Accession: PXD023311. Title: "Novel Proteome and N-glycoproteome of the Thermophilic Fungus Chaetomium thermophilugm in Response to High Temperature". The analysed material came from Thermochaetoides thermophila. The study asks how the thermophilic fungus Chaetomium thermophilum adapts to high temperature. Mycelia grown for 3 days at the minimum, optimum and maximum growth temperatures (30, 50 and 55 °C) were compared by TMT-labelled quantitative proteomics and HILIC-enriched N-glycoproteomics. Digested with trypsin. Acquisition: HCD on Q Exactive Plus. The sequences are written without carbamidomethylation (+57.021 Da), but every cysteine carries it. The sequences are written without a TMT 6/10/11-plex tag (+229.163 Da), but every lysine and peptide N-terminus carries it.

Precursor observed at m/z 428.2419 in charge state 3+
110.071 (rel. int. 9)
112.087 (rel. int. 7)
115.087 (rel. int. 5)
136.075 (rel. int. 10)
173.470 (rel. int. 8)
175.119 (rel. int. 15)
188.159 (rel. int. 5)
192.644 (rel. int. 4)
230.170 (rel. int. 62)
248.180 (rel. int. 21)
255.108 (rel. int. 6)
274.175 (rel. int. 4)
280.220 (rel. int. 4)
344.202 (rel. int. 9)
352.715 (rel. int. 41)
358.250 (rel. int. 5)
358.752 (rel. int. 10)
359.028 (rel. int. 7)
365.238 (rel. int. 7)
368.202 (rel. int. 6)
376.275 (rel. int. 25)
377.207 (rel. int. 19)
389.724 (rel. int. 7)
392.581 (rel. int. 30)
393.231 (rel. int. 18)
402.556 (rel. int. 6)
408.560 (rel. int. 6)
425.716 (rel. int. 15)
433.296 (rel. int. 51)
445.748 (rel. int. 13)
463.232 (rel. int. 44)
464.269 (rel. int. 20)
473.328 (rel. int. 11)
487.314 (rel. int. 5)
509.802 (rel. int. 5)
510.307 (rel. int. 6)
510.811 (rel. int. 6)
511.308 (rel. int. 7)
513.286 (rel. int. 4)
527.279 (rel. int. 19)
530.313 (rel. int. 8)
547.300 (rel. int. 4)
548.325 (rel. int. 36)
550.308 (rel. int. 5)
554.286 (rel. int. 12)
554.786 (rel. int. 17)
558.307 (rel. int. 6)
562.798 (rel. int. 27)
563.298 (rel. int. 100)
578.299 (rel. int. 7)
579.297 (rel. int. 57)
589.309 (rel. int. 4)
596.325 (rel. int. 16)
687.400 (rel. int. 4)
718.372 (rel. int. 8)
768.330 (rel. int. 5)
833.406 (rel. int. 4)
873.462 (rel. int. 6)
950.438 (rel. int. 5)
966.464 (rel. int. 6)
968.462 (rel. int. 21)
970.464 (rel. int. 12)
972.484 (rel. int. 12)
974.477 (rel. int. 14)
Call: YADRDGK
P(correct): 0.99
Lower-ranked matches: n/a
Molecular formula: C50[13C]8H93N13[15N]2O17
Precursor mass error: -3.4 ppm
Backbone bonds with an ion: 6 of 6
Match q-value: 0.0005
Species: Chaetomium thermophilum
Precursor neutral mass: 1281.704 Da
Assigned peaks: 376.275 -> y1, 433.296 -> y2, 548.325 -> y3, 352.715 -> y4²⁺, 445.748 -> y6²⁺, 393.231 -> b1, 464.269 -> b2, 579.297 -> b3, 368.202 -> b4²⁺, 425.716 -> b5²⁺, 530.313 -> y3-H2O, 687.400 -> y4-NH3, 344.202 -> y4-NH3²⁺, 873.462 -> y6-NH3, 718.372 -> b4-NH3, 365.238 -> a1, 112.087 -> imm(R-NH3), 136.075 -> imm(Y), 230.170 -> cleaved tag